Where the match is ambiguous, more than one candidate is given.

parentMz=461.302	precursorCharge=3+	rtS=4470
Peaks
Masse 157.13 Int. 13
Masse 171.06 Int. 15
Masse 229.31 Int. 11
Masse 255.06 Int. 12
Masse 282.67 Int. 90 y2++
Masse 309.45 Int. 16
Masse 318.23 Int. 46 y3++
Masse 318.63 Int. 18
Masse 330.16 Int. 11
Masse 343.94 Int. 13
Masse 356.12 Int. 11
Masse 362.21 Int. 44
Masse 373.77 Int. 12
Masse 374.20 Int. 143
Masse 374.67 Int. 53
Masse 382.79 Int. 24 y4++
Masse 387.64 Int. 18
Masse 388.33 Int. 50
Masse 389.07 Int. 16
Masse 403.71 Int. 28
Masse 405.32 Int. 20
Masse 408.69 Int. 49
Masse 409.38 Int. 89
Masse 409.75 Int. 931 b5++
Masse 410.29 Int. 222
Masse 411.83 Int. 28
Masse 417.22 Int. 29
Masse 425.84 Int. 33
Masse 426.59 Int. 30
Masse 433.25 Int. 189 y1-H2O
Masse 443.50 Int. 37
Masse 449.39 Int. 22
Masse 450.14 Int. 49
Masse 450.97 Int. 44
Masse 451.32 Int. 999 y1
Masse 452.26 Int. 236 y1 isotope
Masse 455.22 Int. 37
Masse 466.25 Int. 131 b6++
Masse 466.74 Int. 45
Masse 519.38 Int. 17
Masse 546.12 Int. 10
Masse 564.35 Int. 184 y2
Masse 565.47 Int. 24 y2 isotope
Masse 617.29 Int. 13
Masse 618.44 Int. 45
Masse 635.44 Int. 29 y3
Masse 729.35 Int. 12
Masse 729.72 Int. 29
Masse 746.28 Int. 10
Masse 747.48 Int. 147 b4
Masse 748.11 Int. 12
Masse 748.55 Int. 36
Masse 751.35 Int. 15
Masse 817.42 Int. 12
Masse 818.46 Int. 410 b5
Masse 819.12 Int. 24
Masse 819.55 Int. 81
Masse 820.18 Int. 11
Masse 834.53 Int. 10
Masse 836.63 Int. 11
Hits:
1) [TMTpro]-LTVEALK[TMTpro] - likely
2) [TMTpro]-ITVEAIK[TMTpro] - long shot
Mass alone cannot separate the I and L versions.
Measured neutral mass: 1380.884 Da

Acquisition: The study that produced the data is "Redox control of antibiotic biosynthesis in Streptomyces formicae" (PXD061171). Taxonomy: Streptomyces formicae. Sample conditions: material: whole-cell biomass; medium: SFM agar; time: 5 days growth. Digestion protease: trypsin. Instrument: Orbitrap Eclipse, CID. Expect fragment mass errors of up to 0.5 m/z.